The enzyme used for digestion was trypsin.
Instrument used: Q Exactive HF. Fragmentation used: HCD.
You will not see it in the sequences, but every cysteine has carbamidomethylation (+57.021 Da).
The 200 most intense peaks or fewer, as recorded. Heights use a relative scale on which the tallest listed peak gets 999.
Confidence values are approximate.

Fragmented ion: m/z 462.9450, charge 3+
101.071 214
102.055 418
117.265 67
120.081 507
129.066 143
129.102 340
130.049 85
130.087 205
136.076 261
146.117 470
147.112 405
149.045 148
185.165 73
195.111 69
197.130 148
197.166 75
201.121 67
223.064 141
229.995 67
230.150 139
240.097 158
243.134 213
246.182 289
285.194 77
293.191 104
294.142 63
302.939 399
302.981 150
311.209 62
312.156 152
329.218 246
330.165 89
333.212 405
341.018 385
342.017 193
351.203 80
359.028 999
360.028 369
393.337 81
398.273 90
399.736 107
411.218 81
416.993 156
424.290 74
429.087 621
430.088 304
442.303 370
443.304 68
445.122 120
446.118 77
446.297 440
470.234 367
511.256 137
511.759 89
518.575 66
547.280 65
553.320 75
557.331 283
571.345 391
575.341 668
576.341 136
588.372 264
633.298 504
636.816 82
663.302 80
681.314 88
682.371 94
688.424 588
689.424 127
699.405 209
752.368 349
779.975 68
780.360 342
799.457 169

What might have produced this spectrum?
KTVLEQLELSVK
Match confidence: 99%

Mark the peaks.
147.112 y1
246.182 y2
333.212 y3
446.297 y4
575.341 y5
688.424 y6
230.150 b2
329.218 b3
442.303 b4
571.345 b5
699.405 b6
129.102 y1-H2O
130.087 y1-NH3
557.331 y5-H2O
799.457 y7-NH3
399.736 y7-H2O^2
311.209 b3-H2O
424.290 b4-H2O
682.371 b6-NH3
312.156 internal ELS-H2O
330.165 internal ELS
101.071 immonium Q
102.055 immonium E
443.304 b4 isotope
576.341 y5 isotope
689.424 y6 isotope

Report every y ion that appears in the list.
y1, y2, y3, y4, y5 and y6.

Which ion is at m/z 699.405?
The signal at m/z 699.405 is annotated b6: the first 6 residues (KTVLEQ), charge 1+.

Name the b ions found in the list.
b2, b3, b4, b5 and b6.